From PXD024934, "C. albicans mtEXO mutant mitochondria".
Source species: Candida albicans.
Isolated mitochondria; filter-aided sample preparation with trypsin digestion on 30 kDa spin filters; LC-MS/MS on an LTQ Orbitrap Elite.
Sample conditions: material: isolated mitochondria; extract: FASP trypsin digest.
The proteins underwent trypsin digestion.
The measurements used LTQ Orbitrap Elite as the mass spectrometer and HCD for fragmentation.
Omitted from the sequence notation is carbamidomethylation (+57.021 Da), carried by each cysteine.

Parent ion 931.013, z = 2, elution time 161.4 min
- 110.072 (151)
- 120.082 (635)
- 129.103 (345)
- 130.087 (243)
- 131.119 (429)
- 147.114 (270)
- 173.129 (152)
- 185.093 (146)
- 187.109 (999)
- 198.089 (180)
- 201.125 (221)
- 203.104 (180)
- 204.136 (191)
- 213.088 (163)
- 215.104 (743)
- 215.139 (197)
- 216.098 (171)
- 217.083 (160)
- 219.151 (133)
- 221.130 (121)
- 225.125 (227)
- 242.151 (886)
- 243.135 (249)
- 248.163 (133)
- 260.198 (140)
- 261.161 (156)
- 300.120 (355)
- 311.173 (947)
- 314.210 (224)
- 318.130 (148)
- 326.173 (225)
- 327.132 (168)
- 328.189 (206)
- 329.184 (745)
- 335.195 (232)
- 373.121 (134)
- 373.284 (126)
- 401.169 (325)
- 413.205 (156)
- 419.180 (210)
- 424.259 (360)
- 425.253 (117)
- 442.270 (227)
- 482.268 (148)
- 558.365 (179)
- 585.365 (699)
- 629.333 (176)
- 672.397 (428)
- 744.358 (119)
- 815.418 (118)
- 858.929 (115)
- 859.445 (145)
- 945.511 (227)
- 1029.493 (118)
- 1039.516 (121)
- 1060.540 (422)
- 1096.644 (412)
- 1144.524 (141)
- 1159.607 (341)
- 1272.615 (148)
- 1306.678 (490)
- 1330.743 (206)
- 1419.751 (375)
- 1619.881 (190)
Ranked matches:
* IQSILFVDSWSPDLLK (0.99)
Formula: C88H137N19O25; Explained intensity: 68%; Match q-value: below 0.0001; Neutral mass: 1860.011 Da; Order taken from the database: I1-Q2, S9-W10, P12-D13
Fragment ions:
- 110.072 (151) [n/a]
- 120.082 (635) [F immonium]
- 129.103 (345) [y1-18]
- 130.087 (243) [y1-17]
- 131.119 (429) [n/a]
- 147.114 (270) [y1]
- 173.129 (152) [internal SI-28]
- 185.093 (146) [internal SP]
- 187.109 (999) [internal VD-28]
- 198.089 (180) [internal QS-18]
- 201.125 (221) [internal SI]
- 203.104 (180) [n/a]
- 204.136 (191) [n/a]
- 213.088 (163) [internal PD]
- 215.104 (743) [internal VD]
- 215.139 (197) [n/a]
- 216.098 (171) [internal QS]
- 217.083 (160) [n/a]
- 219.151 (133) [n/a]
- 221.130 (121) [n/a]
- 225.125 (227) [b2-17]
- 242.151 (886) [b2]
- 243.135 (249) [n/a]
- 248.163 (133) [n/a]
- 260.198 (140) [y2]
- 261.161 (156) [internal LF]
- 300.120 (355) [internal SPD]
- 311.173 (947) [b3-18]
- 314.210 (224) [internal SIL]
- 318.130 (148) [n/a]
- 326.173 (225) [internal PDL]
- 327.132 (168) [n/a]
- 328.189 (206) [n/a]
- 329.184 (745) [b3]
- 335.195 (232) [n/a]
- 373.121 (134) [n/a]
- 373.284 (126) [y3]
- 401.169 (325) [n/a]
- 413.205 (156) [internal SPDL]
- 419.180 (210) [n/a]
- 424.259 (360) [b4-18]
- 425.253 (117) [n/a]
- 442.270 (227) [b4]
- 482.268 (148) [n/a]
- 558.365 (179) [n/a]
- 585.365 (699) [y5]
- 629.333 (176) [n/a]
- 672.397 (428) [y6]
- 744.358 (119) [n/a]
- 815.418 (118) [n/a]
- 858.929 (115) [n/a]
- 859.445 (145) [n/a]
- 945.511 (227) [y8]
- 1029.493 (118) [n/a]
- 1039.516 (121) [n/a]
- 1060.540 (422) [y9]
- 1096.644 (412) [n/a]
- 1144.524 (141) [n/a]
- 1159.607 (341) [y10]
- 1272.615 (148) [n/a]
- 1306.678 (490) [y11]
- 1330.743 (206) [n/a]
- 1419.751 (375) [y12]
- 1619.881 (190) [y14]